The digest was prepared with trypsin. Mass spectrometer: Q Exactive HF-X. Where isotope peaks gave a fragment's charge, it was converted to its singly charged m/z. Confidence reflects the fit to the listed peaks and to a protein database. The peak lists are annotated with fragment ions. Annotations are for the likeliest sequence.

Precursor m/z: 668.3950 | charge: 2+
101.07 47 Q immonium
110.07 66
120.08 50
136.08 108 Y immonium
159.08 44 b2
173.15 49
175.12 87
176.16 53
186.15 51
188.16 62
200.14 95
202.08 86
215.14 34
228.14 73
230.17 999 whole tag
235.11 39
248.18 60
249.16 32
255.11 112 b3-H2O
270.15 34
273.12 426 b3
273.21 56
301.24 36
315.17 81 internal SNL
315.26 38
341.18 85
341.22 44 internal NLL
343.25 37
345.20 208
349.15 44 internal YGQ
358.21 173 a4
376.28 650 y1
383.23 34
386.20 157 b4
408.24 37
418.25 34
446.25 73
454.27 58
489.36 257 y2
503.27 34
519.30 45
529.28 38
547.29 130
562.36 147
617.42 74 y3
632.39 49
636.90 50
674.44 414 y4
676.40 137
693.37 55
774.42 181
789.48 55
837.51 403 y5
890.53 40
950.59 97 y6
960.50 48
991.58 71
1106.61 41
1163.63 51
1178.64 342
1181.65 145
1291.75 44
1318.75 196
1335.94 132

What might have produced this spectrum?
ASNLLYGQLK[TMT6plex]
Confidence: secure, 99%